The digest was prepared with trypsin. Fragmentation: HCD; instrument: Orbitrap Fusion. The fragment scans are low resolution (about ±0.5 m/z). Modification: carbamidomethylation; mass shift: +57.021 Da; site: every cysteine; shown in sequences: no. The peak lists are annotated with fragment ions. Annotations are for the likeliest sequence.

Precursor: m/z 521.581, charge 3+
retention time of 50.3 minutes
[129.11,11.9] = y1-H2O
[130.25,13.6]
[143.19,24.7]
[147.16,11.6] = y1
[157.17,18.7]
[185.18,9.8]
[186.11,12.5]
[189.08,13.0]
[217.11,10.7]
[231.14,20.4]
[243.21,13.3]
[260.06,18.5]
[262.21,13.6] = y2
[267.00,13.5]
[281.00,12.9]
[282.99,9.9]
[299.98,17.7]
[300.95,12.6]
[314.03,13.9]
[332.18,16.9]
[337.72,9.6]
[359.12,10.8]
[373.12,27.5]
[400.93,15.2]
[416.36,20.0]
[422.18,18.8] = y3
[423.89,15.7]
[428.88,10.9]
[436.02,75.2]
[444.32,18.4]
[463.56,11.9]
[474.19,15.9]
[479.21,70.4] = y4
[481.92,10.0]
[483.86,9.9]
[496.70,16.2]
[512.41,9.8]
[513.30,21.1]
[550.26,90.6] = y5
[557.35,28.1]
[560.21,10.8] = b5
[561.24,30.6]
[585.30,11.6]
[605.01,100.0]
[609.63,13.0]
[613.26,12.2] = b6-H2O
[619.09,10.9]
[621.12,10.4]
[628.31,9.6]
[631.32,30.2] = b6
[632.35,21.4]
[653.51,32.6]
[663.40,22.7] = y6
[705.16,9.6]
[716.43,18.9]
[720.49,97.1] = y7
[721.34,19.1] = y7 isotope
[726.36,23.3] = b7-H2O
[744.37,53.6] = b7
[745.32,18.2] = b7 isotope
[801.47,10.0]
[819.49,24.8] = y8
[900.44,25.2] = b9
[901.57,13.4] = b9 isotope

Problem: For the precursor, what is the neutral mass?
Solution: The calculation (m/z − 1.00728) × 3 returns 1561.721 Da.

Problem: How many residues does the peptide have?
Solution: Residues: 15.

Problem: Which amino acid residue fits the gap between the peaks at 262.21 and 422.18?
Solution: Taking the difference yields 159.97, in agreement with cysteine (C) with carbamidomethylation, residue mass 160.03.

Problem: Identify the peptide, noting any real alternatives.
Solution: GHSYDALVGLAGCDK 99%

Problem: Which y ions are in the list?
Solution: y1, y2, y3, y4, y5, y6, y7 and y8.

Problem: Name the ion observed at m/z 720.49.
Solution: The identity of the m/z 720.49 peak is y7: the last 7 residues (GLAGCDK), charge 1+.

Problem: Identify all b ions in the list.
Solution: b5, b6, b7 and b9.

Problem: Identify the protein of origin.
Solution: Dihydroxy-acid dehydratase (ilvD, A0A1P8QVI2), residues 117 to 131.